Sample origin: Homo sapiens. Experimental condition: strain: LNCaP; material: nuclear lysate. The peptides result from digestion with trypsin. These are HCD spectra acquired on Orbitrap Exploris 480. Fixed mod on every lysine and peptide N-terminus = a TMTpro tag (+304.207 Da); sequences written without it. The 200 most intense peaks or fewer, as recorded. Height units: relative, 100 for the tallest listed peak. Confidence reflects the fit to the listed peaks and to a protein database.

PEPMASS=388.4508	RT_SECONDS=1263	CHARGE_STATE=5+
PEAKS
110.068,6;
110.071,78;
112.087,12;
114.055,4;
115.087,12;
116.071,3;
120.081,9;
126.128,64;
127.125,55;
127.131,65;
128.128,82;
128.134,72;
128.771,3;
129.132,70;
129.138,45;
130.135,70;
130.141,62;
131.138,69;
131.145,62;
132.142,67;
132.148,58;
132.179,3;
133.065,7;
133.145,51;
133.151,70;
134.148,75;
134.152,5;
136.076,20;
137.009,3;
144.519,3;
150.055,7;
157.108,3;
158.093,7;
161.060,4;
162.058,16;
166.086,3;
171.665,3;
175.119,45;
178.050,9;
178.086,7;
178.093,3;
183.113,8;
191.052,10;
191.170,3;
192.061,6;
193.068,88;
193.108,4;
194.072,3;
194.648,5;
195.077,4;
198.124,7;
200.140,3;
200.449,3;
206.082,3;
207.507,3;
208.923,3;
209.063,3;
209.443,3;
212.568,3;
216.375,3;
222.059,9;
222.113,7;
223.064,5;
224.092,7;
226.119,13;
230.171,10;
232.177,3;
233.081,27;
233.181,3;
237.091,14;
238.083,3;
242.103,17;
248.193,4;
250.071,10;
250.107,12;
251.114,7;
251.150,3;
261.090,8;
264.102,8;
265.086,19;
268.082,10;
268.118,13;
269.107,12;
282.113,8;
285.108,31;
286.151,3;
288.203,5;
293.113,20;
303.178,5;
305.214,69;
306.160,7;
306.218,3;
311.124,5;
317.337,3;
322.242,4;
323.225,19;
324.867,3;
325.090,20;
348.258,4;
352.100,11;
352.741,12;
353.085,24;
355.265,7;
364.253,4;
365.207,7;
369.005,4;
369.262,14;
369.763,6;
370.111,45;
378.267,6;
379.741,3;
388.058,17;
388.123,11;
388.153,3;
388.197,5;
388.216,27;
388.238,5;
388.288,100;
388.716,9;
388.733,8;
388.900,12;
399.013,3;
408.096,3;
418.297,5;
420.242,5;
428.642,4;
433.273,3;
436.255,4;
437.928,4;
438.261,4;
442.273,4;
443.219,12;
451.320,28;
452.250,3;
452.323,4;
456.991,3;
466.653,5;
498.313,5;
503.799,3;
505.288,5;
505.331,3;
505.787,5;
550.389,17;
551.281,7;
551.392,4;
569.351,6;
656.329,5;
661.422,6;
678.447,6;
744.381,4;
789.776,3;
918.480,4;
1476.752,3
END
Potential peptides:
1. KIKNVHMR (confidence 98%)
Error: -0.1 ppm | Intensity explained: 54% | Bonds covered: 5 of 7 | Measured neutral mass: 1937.218 Da | Stretches of unproven order: I2-K3, N4-V5
Fragment annotation: 110.071 Imm-H; 112.087 Imm-R-NH3; 126.128 reporter ion; 127.125 reporter ion; 127.131 reporter ion; 128.128 reporter ion; 128.134 reporter ion; 129.132 reporter ion; 129.138 reporter ion; 130.135 reporter ion; 130.141 reporter ion; 131.138 reporter ion; 131.145 reporter ion; 132.142 reporter ion; 132.148 reporter ion; 133.145 reporter ion; 133.151 reporter ion; 134.148 reporter ion; 134.152 reporter ion; 157.108 y1-H2O; 158.093 y1-NH3; 175.119 y1; 222.113 y3++; 305.214 tag ion; 306.160 y2; 306.218 tag ion isotope; 369.262 b1++; 369.763 b1++ isotope; 443.219 y3; 656.329 y5